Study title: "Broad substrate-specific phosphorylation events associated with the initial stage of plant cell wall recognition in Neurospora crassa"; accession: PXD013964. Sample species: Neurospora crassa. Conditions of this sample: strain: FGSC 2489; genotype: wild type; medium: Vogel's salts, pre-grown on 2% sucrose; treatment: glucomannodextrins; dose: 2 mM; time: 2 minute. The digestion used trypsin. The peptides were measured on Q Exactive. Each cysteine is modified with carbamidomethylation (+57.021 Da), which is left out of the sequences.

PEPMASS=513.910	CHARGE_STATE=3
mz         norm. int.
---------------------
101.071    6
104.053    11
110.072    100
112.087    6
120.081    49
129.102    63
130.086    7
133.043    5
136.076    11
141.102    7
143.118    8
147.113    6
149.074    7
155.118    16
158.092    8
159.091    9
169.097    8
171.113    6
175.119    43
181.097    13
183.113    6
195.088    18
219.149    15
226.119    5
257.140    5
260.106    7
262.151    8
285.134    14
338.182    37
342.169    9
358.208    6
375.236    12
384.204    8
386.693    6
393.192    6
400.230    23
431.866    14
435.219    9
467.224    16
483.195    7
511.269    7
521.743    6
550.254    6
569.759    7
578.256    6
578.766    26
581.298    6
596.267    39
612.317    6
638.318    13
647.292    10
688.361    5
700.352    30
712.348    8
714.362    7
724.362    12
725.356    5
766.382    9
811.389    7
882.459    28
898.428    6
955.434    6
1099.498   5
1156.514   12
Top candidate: VFHGGSGSSKEEYR
Certainty: secure
Elemental formula: C66H98N20O23
Monoisotopic mass: 1538.7114 Da
Share of listed intensity explained: 55%
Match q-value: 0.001
Peak assignments: 110.07 (imm. H) | 120.08 (imm. F) | 175.12 (y1) | 596.27 (y4) | 338.18 (y2) | 578.77 (y11(2+)) | 195.09 (int HG) | 467.22 (y3) | 219.15 (a2) | 285.13 (int FH) | 431.87 (y12(3+)) | 724.36 (y5) | 1156.51 (y11) | 136.08 (imm. Y) | 647.29 (y12(2+)) | 158.09 (y1-NH3) | 384.20 (b3) | 811.39 (y6) | 569.76 (y11-H2O(2+)) | 955.43 (y8) | 578.26 (y4-H2O) | 898.43 (y7) | 112.09 (imm. R-NH3) | 550.25 (y10(2+)) | 521.74 (y9(2+)) | 257.14 (int FH-CO) | 1099.50 (y10)